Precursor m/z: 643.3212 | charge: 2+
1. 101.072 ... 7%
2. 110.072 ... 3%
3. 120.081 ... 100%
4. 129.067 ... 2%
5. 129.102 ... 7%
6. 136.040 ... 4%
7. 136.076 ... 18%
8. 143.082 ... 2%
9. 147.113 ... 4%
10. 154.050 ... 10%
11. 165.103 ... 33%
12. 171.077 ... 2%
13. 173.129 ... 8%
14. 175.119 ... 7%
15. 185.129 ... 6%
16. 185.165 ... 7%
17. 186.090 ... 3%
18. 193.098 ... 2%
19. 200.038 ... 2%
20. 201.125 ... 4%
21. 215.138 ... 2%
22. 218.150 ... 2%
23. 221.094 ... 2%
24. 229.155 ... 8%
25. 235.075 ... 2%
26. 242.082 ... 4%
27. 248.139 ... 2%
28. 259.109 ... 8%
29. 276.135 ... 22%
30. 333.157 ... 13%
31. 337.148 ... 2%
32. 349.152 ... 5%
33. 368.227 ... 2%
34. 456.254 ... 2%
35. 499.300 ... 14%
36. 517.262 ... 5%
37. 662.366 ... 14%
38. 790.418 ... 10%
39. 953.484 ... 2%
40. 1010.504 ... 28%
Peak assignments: 120.081 imm(F), 1010.504 y(9), 276.135 b(2), 333.157 b(3), 259.109 b(2)-NH3, 101.072 a(1), 175.119 y(1), 953.484 y(8), 248.139 a(2)
Peptide matches:
* QFGGGKEFLM(ox)R (highly likely)
Calculated monoisotopic mass: 1284.6285 Da
Bond coverage: 3 of 10
Measured neutral mass: 1284.628 Da
Order taken from the database: Q1-F2, G4-M10

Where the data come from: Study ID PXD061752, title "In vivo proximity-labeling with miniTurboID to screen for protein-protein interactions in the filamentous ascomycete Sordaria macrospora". Sample source (organism): Sordaria macrospora. Recorded for this sample: material: mycelium, biotin affinity-enriched proteins; medium: Biomalt maize medium. Enzymatic digestion was performed using trypsin. Measurements were performed with Q Exactive HF as the instrument. Processing: isotope clusters collapsed and converted to charge 1; other peaks left as measured.